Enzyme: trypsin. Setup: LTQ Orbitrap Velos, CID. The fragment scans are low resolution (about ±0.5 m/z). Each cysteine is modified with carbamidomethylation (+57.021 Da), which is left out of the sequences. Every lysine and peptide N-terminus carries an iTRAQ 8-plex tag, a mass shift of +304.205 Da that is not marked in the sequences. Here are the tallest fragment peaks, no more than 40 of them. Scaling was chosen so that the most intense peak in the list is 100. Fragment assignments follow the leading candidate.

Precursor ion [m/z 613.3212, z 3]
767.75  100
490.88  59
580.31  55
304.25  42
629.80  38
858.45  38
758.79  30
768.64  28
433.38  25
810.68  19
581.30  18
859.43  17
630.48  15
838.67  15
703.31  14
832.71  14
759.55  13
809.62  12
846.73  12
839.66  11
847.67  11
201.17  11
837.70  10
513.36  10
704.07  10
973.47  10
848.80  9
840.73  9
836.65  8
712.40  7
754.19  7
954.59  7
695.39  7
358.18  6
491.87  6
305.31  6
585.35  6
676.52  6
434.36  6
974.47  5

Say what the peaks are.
{"304.25": "y2", "580.31": "y4", "695.39": "y5", "858.45": "y6", "973.47": "y7", "490.88": "b3++", "629.80": "b5++", "767.75": "b7++", "832.71": "b8++", "837.70": "a2", "433.38": "b1 or y3", "703.31": "y8++ or b6++", "581.30": "y4 13C", "859.43": "y6 13C", "974.47": "y7 13C"}

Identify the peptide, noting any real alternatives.
QKDYDFEER
Probability: 0.99

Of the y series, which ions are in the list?
y2, y4, y5, y6 and y7.

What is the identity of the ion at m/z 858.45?
m/z 858.45 represents y6, namely the last 6 residues (YDFEER), charge 1+.

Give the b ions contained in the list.
b3, b5, b7 and b8.

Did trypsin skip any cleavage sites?
1 in total, after K2.